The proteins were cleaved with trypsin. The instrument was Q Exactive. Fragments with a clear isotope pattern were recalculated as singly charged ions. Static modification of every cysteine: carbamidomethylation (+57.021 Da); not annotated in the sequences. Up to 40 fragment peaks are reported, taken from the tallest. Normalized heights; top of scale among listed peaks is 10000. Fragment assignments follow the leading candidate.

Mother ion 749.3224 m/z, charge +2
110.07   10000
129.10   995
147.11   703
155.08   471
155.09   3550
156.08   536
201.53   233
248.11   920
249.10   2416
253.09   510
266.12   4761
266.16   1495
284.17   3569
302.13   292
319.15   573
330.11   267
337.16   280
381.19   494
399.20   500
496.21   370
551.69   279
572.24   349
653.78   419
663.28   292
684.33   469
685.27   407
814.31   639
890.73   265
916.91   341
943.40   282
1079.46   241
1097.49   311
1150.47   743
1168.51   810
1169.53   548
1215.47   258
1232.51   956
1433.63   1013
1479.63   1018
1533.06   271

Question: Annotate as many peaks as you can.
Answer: 147.11 y1 +K, 284.17 y2 +H, 399.20 y3 +D, 684.33 y6 +IGD, 943.40 y9 +GSD, 1232.51 y12 +AM[+15.9949]A, 266.12 b2 +HQ, 337.16 b3 +A, 814.31 b8, 129.10 y1-18, 266.16 y2-18, 381.19 y3-18, 496.21 y4-18, 572.24 y11-18(2+), 1215.47 y12-17, 248.11 b2-18, 249.10 b2-17, 319.15 b3-18, 1150.47 b12-64, 253.09 internal-DH, 110.07 H immonium

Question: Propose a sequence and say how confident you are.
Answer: HQAM[+15.9949]AGSDIGDDHK (very strong, 99%)

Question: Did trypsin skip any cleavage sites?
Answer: The peptide contains none.

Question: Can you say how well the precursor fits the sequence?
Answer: Theory gives m/z 749.3230; the error is then -0.8 ppm.

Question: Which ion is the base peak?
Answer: m/z 110.07 is assigned as H immonium, that is, the immonium ion of histidine.